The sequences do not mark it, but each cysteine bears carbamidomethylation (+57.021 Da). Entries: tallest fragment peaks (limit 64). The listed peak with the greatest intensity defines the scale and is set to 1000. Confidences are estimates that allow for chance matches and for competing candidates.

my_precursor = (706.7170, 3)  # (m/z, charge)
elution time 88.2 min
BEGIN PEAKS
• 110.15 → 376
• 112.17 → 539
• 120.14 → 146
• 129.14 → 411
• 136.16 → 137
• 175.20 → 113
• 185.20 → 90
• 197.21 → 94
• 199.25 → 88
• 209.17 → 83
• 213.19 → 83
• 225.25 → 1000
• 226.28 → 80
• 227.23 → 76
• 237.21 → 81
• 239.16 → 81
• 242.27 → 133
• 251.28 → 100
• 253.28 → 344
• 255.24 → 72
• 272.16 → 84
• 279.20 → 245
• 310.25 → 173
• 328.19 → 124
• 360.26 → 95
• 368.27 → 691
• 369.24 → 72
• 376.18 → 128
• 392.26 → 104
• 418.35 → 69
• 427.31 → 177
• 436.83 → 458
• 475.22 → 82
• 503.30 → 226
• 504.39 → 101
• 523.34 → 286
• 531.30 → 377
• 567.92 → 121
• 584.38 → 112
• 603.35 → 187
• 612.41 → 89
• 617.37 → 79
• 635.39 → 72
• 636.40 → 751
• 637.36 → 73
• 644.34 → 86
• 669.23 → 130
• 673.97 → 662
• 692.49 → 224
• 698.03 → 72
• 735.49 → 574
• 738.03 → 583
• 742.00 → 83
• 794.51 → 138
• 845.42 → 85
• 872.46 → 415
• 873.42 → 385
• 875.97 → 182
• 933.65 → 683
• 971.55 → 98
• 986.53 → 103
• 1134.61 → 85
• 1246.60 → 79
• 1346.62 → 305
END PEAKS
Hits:
- (+26.02)-ILDYIKPDYVHVLYQGR (prob. 0.85)
- another sequence or form (prob. 0.15)
Precursor mass error: -0.8 ppm
Matched intensity: 71%
Backbone bonds with an ion: 13 of 16
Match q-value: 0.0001
Peak annotations: a2 = 225.25, y5 = 636.40, b3 = 368.27, y15++ = 933.65, y11++ = 673.97, y12++ = 738.03, y6 = 735.49, a1 = 112.17, y7++ = 436.83, y7 = 872.46, b4 = 531.30, immonium H = 110.15, b2 = 253.28, y11 = 1346.62, y4 = 523.34, a4 = 503.30, b11++ = 692.49, y14++ = 875.97, y13++ = 794.51, immonium Y = 136.16, y9++ = 567.92, y1 = 175.20, y14+++ = 584.38, y8 = 971.55, y3 = 360.26, b5 = 644.34, y9 = 1134.61, b12++ = 742.00, b10 = 1246.60, y5 isotope = 637.36, b3 isotope = 369.24

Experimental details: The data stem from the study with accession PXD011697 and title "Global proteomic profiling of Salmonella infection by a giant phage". Conditions of this sample: organism: Salmonella enterica serovar Typhimurium; material: cells; medium: M9CA medium with glucose. The protease used was trypsin. Analysis was carried out on Orbitrap Fusion Lumos. Fragment tolerance: 0.5 m/z.